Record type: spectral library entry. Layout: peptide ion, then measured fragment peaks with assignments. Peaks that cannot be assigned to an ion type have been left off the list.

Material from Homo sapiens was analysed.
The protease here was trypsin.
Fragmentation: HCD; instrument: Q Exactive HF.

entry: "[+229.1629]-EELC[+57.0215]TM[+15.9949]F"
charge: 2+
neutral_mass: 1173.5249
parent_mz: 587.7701
mass_to_charge: [230.170, 120.081, 488.257, 601.342, 249.124, 133.043, 313.122, 166.087, 761.372, 331.219, 844.409]
rel_int: [999, 747, 481, 358, 296, 259, 254, 241, 210, 196, 138]
annotation: ["tag ion", "imm F", "b2", "b3", "y2-CH4SO", "imm C(cam)", "y2", "y1", "b4", "a1", "b5-H2O"]
Conf.: secure

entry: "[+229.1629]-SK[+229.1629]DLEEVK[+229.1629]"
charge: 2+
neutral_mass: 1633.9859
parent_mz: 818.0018
mass_to_charge: [230.169, 789.486, 376.275, 846.510, 1259.717, 475.346, 808.995, 1160.657, 1031.607, 733.428]
rel_int: [999, 440, 430, 331, 271, 253, 243, 227, 212, 173]
annotation: ["tag ion", "b3", "y1", "y5", "b7", "y2", "p-H2O(2+)", "b6", "b5", "y4"]
Conf.: secure

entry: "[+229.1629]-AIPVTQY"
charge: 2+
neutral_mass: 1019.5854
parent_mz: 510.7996
mass_to_charge: [414.292, 610.413, 101.071, 301.207, 292.129, 293.113, 230.114, 136.076, 182.081, 582.419, 230.170, 386.297, 711.460, 212.103, 394.160]
rel_int: [999, 315, 278, 270, 251, 240, 218, 197, 171, 87, 87, 82, 72, 59, 51]
annotation: ["b2", "b4", "imm Q", "b1", "y2-H2O", "y2-NH3", "int TQ", "imm Y", "y1", "a4", "tag ion", "a2", "b5", "int TQ-H2O", "y3-NH3"]
Conf.: secure

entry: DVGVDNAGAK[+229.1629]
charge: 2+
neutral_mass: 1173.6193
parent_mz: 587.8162
mass_to_charge: [504.334, 272.124, 187.108, 215.102, 376.275, 575.371, 804.443, 230.169, 447.313, 157.097, 689.415, 343.197, 230.077, 371.191, 158.092, 186.087]
rel_int: [999, 882, 588, 490, 397, 253, 234, 226, 217, 129, 129, 126, 95, 81, 80, 63]
annotation: ["y3", "b3", "a2", "b2", "y1", "y4", "y6", "tag ion", "y2", "int VG", "y5", "a4", "int DN", "b4", "int NA-CO", "int NA"]
Conf.: secure